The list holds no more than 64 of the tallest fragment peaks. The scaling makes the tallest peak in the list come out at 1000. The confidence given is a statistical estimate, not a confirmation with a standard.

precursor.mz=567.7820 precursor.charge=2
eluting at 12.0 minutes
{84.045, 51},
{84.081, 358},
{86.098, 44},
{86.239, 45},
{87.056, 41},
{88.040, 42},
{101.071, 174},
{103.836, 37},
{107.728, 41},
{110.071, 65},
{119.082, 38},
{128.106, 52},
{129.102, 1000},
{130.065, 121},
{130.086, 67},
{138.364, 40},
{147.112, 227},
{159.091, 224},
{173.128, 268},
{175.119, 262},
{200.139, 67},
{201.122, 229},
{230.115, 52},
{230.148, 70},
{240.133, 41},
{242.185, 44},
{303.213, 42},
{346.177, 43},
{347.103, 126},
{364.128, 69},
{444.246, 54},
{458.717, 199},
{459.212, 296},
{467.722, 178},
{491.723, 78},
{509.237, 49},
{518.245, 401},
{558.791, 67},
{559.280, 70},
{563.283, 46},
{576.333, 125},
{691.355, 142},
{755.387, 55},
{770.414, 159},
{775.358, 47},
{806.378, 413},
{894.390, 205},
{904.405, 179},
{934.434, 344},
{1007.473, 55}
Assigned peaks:
175.119 y1 +R
303.213 y2 +K
576.333 y4 +C(cam)L
691.355 y5 +D
346.177 y5^2
806.378 y6 +D
934.434 y7 +Q
467.722 y7^2
518.245 y8^2 +T
201.122 b2 +VT
458.717 y7-18^2
459.212 y7-17^2
509.237 y8-18^2
173.128 a2
230.115 int. TQ
242.185 int. LK
84.045 imm. Q-17
84.081 imm. K-17
86.098 imm. L/I
88.040 imm. D
101.071 imm. Q
Possible identities: {"VTQDDC(cam)LKR": 0.99}
Formula: C45H79N15O17S | Mass error: -0.4 ppm | Intensity explained: 53% | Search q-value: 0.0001 | From protein: E3 ubiquitin-protein ligase (A0A7M7LRT0) | Protein's organism: Nasonia vitripennis | Precursor neutral mass: 1133.549 Da | Residues the ladder does not order: C6-L7

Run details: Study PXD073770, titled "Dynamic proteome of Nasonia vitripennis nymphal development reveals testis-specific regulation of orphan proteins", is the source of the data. The origin of the sample is Nasonia vitripennis. Digested with trypsin. Spectra from Q Exactive HF.